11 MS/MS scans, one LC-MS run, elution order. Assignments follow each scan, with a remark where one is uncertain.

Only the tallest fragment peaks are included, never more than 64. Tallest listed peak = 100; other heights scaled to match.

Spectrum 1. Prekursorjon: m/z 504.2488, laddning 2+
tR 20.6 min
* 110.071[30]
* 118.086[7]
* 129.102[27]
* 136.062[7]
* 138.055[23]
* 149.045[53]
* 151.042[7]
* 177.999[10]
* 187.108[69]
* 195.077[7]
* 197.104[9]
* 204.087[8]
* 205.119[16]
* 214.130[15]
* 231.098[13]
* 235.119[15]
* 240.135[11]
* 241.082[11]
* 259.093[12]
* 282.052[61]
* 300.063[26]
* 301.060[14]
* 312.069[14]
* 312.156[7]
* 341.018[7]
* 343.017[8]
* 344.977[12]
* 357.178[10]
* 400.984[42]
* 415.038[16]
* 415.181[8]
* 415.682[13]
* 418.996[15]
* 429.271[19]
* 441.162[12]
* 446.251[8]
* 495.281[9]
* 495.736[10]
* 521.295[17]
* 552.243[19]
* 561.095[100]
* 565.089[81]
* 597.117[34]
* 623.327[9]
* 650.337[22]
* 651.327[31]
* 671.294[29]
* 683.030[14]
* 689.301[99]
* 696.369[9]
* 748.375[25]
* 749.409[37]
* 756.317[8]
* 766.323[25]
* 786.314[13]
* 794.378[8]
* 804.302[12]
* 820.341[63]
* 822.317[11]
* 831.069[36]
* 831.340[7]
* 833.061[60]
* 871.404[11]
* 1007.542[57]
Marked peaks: y(1) 118.086; y(2)-H2O 187.108; y(2) 205.119; a(2) 231.098; b(2)-H2O 241.082; b(2) 259.093; precursor-NH3++ 495.736; y(5) 521.295; y(6) 650.337; y(7) 749.409
Matches: {"EEVEKSTSV": 0.90}
Mods: none | Theoretical neutral mass: 1006.4819 Da | Precursor mass error: +1.2 ppm | Backbone bonds with an ion: 5 of 8 | Stretches of unproven order: K5-T7

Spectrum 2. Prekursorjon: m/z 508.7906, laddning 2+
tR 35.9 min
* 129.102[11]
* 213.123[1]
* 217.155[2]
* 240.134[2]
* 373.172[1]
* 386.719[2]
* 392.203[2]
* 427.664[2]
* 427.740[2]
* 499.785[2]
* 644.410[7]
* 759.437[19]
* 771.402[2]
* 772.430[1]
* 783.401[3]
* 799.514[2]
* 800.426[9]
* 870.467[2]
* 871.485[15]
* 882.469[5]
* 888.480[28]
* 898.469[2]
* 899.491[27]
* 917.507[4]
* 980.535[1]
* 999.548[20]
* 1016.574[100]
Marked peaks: b(2)-H2O 240.134; b(3) 373.172; precursor-H2O++ 499.785; y(5) 644.410; y(6) 759.437; y(7)-H2O 870.467; b(7)-NH3 882.469; y(7) 888.480; b(7) 899.491; precursor 1016.574
Matches: {"KEDIRKEV": 0.95}
Mods: none | Theoretical neutral mass: 1015.5662 Da | Precursor mass error: +0.4 ppm | Backbone bonds with an ion: 4 of 7 | Stretches of unproven order: I4-E7

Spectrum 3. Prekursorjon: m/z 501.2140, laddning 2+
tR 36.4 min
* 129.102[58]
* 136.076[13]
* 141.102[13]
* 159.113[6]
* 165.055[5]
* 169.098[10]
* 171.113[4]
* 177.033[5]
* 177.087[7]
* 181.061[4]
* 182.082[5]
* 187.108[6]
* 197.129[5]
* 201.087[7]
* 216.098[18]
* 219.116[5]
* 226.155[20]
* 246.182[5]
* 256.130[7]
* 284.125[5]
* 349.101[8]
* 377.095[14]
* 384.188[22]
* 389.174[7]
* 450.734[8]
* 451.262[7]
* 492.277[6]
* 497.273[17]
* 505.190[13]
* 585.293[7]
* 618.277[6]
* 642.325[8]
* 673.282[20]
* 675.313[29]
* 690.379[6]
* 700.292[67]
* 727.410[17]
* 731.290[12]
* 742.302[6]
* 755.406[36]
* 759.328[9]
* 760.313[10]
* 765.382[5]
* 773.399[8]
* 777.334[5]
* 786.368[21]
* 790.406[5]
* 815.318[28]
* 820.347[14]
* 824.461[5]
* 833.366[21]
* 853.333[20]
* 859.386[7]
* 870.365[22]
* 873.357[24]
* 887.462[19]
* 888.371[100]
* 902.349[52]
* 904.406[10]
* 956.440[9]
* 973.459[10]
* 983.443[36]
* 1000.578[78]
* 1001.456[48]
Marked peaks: nothing assigned
Matches: not identified

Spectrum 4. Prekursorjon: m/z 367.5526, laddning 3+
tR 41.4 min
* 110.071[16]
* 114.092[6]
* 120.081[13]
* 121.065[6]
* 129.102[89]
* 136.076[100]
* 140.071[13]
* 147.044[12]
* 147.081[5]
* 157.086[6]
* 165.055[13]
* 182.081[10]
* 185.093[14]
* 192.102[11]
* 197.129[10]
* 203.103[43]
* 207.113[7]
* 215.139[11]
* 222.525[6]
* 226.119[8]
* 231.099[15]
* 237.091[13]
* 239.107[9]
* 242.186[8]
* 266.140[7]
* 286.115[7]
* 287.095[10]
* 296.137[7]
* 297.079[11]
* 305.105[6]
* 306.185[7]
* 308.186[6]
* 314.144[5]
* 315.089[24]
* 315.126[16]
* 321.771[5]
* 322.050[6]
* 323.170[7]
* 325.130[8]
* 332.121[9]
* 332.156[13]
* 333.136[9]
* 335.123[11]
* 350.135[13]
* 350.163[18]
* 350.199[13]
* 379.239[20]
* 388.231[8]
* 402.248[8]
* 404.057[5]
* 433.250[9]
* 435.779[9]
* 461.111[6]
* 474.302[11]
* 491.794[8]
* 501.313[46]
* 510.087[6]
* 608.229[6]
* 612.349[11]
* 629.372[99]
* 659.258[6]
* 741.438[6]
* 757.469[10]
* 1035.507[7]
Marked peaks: a(2) 203.103; b(2) 231.099; y(6)++ 379.239; y(3) 388.231; y(7)++ 435.779; y(8)-NH3++ 491.794; y(4) 501.313; y(5)-NH3 612.349; y(5) 629.372; y(6) 757.469
Matches: {"TELKQLRNV": 0.98}
Mods: none | Theoretical neutral mass: 1099.6350 Da | Precursor mass error: +0.9 ppm | Backbone bonds with an ion: 5 of 8 | Stretches of unproven order: T1-E2, R7-V9

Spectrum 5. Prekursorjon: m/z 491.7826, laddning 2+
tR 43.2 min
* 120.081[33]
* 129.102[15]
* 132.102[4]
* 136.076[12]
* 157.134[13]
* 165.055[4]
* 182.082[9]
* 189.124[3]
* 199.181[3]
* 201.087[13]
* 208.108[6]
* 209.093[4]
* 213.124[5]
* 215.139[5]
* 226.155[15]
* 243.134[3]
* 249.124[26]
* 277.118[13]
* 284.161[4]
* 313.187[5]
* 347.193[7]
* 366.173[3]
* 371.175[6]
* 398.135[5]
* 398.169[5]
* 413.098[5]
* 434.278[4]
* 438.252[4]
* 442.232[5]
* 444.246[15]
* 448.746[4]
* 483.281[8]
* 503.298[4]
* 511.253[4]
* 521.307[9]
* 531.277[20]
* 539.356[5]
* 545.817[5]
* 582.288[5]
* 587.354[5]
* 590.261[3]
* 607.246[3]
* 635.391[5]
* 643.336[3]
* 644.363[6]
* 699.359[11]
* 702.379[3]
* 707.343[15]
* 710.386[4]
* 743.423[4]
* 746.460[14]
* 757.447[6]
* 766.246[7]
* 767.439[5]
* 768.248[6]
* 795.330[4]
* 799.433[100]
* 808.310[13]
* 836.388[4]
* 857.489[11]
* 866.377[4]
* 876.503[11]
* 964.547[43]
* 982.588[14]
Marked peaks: y(2)-H2O 201.087; b(2)-H2O 208.108; b(2)-NH3 209.093; y(3) 347.193; b(4)-H2O 434.278; b(8)-H2O++ 438.252; y(4) 444.246; b(5)-H2O 521.307; y(5) 531.277; y(6) 644.363; b(7)-H2O 746.460; y(7) 757.447
Matches: {"QPLLSPKEA": 0.90}
Mods: none | Theoretical neutral mass: 981.5495 Da | Precursor mass error: +1.2 ppm | Backbone bonds with an ion: 5 of 8 | Stretches of unproven order: Q1-P2, K7-A9
Further peaks fit a co-eluting peptide: ALPDQGIAKA, charge 2, m/z 492.28; its peaks: b(6) 582.288; y(6) 587.354; y(7) 702.379; y(8) 799.433

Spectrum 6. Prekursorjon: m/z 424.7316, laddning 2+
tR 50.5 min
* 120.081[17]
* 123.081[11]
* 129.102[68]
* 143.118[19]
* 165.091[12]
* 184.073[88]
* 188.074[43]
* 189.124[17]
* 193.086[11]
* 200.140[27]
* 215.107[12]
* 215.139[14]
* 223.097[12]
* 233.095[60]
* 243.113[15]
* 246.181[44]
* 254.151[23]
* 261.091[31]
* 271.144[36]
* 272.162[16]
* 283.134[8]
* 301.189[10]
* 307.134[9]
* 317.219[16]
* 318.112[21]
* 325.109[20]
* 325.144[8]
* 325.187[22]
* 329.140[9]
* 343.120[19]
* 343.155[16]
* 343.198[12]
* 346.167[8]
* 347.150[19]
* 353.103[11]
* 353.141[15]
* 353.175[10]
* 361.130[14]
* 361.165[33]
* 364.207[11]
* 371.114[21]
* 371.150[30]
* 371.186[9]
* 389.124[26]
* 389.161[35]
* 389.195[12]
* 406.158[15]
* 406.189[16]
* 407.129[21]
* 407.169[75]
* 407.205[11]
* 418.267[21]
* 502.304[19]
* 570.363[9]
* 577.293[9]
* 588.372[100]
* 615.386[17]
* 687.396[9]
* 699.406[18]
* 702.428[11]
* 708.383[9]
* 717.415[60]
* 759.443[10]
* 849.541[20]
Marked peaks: a(2) 233.095; y(2) 246.181; int(GLT-H2O) 254.151; b(2) 261.091; int(GLT) 272.162; int(TAK) 301.189; y(3) 317.219; b(3) 318.112; int(GLTA) 343.198; y(4) 418.267; y(6)-H2O 570.363; y(6) 588.372; y(7)-H2O 699.406; y(7) 717.415
Matches: {"MEGLTAKV": 0.95}
Mods: none | Theoretical neutral mass: 847.4473 Da | Precursor mass error: +1.5 ppm | Backbone bonds with an ion: 6 of 7 | Stretches of unproven order: K7-V8

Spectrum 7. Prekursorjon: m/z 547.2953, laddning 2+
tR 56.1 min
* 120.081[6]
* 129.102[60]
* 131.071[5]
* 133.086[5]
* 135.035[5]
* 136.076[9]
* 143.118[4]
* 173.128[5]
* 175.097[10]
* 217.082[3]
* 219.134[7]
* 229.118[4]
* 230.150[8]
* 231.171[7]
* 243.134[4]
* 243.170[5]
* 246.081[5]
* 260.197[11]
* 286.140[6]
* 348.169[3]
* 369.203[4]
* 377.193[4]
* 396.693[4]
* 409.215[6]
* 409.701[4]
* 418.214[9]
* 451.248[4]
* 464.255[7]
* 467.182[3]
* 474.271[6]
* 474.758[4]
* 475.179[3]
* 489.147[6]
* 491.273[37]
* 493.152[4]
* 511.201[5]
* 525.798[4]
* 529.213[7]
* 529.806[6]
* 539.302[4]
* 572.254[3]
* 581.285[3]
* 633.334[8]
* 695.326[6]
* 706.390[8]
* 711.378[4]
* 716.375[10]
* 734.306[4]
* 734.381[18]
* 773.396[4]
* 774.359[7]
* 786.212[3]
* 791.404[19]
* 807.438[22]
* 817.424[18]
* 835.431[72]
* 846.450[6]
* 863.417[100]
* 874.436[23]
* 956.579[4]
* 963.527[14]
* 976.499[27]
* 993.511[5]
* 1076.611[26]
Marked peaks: a(2) 230.150; y(2) 231.171; b(5)++ 348.169; b(3)-H2O 377.193; b(6)++ 396.693; b(4) 581.285; b(5) 695.326; b(7) 863.417; b(8) 976.499
Matches: {"KEHWNPAIV": 0.80}

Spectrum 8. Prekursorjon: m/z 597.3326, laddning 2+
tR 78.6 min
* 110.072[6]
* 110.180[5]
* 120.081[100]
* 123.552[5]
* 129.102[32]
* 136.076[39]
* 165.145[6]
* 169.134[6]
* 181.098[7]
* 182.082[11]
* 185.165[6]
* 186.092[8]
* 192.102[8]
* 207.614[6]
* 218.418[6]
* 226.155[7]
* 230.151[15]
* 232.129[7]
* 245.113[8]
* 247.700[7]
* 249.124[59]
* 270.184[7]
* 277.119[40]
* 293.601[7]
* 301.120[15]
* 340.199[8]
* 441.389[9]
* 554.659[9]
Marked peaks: nothing assigned
Matches: unidentified

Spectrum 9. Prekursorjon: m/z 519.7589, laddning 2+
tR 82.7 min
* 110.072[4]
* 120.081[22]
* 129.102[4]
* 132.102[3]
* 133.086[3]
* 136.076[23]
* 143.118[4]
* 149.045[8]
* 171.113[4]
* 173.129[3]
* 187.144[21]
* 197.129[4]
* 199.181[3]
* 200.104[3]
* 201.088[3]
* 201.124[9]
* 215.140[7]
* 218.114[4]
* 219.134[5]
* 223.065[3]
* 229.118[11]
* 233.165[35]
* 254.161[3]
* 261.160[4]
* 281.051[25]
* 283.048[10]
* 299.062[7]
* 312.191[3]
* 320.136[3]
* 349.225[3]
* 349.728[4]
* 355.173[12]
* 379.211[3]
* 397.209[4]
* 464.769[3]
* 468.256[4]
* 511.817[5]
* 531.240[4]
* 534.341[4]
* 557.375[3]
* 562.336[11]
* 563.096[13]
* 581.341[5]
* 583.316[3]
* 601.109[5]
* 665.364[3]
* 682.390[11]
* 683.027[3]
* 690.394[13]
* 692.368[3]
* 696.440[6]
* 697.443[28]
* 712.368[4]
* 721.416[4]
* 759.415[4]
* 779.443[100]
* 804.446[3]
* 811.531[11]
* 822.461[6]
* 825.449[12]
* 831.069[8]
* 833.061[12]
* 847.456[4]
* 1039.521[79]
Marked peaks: nothing assigned
Matches: none found

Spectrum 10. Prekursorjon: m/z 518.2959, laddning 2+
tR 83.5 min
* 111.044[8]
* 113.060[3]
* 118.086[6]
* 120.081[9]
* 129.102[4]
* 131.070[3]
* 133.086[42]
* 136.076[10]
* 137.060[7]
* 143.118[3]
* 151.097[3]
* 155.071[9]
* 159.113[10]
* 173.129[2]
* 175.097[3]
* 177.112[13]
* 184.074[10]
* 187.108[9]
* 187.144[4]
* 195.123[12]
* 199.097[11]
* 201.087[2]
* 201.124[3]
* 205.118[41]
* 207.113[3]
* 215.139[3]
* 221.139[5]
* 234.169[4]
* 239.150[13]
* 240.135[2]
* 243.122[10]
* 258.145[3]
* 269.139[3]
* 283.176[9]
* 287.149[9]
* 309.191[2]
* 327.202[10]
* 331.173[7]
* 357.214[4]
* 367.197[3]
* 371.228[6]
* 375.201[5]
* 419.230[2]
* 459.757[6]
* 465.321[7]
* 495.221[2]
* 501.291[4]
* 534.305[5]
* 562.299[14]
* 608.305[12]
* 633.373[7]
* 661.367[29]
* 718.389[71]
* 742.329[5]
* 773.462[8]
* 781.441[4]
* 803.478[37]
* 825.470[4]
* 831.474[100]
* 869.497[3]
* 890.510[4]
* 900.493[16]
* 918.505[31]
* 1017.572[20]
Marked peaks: nothing assigned
Matches: unidentified

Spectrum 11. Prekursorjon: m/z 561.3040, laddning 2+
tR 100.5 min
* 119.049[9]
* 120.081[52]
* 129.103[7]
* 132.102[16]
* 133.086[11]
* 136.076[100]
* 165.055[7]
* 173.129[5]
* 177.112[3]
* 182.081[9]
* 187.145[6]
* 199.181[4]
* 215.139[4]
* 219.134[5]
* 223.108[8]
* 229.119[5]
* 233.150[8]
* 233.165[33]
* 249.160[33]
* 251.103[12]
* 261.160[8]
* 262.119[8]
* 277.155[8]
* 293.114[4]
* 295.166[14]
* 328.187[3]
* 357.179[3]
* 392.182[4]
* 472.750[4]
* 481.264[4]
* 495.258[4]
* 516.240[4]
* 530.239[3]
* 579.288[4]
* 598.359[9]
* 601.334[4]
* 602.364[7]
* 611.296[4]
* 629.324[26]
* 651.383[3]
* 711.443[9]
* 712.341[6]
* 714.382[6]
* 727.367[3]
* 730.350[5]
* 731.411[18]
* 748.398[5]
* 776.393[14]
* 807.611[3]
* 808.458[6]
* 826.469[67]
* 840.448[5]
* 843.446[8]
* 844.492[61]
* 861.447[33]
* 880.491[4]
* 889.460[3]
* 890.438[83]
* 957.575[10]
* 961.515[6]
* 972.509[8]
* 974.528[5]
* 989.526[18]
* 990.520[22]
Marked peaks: F immonium 120.081; y(1) 132.102; y(2)-H2O 215.139; y(2) 233.150; a(2) 233.165; b(2) 261.160; b(4) 495.258; y(7) 714.382; y(8)-H2O 843.446; y(8) 861.447; b(8) 889.460; b(9)-H2O 972.509; y(9) 974.528; b(9) 990.520
Matches: {"FLFSGHTVTL": 0.95}
Mods: none | Theoretical neutral mass: 1120.5917 Da | Precursor mass error: +1.6 ppm | Backbone bonds with an ion: 6 of 9 | Stretches of unproven order: G5-V8

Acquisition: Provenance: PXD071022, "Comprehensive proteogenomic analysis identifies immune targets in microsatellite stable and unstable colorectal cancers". Sample organism: Homo sapiens. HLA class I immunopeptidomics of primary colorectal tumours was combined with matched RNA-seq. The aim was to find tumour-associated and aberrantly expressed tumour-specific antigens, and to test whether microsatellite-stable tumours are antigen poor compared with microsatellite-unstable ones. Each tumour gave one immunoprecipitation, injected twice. Sample details: material: primary tumor tissue (large intestine); clinical group: mucinous adenocarcinoma; extract: HLA class I peptides (W6/32 immunoprecipitation). The peptides were not produced by a protease digestion step. The instrument in this experiment was Orbitrap Ascend.